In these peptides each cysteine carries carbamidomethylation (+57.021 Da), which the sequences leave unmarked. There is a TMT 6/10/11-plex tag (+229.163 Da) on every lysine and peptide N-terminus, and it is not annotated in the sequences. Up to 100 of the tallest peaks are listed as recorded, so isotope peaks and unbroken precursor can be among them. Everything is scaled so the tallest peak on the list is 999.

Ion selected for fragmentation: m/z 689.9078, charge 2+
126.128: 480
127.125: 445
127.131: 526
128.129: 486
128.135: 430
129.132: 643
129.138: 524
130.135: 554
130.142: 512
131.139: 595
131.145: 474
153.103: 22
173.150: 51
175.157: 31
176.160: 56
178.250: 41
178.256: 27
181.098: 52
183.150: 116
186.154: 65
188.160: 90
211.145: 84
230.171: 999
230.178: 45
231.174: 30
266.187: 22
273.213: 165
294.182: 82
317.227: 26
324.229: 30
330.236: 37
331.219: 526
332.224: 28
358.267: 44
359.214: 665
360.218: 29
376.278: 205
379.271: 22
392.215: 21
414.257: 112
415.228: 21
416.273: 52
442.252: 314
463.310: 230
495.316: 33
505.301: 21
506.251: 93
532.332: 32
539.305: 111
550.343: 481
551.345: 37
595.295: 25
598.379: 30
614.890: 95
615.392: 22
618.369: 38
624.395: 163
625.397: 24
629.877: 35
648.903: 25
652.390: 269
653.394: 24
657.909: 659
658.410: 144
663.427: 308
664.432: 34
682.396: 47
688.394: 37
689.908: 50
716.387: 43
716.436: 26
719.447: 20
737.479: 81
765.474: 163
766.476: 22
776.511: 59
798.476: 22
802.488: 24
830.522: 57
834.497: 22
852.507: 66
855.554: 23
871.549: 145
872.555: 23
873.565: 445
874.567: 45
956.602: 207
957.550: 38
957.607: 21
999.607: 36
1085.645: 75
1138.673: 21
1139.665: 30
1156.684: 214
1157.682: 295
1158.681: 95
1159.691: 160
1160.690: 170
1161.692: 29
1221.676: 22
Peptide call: EM[Oxidation]PIISSK
Probability: 99%
Modified residues: oxidation on M2
Share of listed intensity explained: 78%
Bonds covered: 7 of 7
Source protein: NADPH-dependent FMN reductase (Dhaf_2588, B8FVA6)
Measured neutral mass: 1377.801 Da
Order not shown by the fragments: none
Assignments:
- 126.128: tag reporter
- 127.125: tag reporter
- 127.131: tag reporter
- 128.129: tag reporter
- 128.135: tag reporter
- 129.132: tag reporter
- 129.138: tag reporter
- 130.135: tag reporter
- 130.142: tag reporter
- 131.139: tag reporter
- 131.145: tag reporter
- 230.171: whole tag
- 231.174: whole tag 13C
- 324.229: int PII
- 331.219: a1
- 332.224: a1 13C
- 358.267: y1-H2O
- 359.214: b1
- 360.218: b1 13C
- 376.278: y1
- 442.252: b2-CH4SO
- 463.310: y2
- 506.251: b2
- 532.332: y3-H2O
- 539.305: b3-CH4SO
- 550.343: y3
- 551.345: y3 13C
- 652.390: b4-CH4SO
- 653.394: b4-CH4SO 13C
- 657.909: precursor-CH4SO²⁺
- 658.410: precursor-CH4SO²⁺ 13C
- 663.427: y4
- 664.432: y4 13C
- 688.394: a4
- 689.908: precursor²⁺
- 716.387: b4
- 765.474: b5-CH4SO
- 766.476: b5-CH4SO 13C
- 776.511: y5
- 852.507: b6-CH4SO
- 855.554: y6-H2O
- 873.565: y6
- 874.567: y6 13C
- 956.602: y7-CH4SO
- 957.607: y7-CH4SO 13C

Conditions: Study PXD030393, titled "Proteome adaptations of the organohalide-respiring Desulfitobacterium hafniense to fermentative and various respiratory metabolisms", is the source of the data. Origin (species): Desulfitobacterium hafniense DCB-2. Sample details: strain: DCB-2; material: cells; extract: OFF-Gel peptide fraction; fraction: 06. Enzymatic digestion was performed using trypsin. Which instrument and fragmentation? Orbitrap Fusion Lumos and HCD.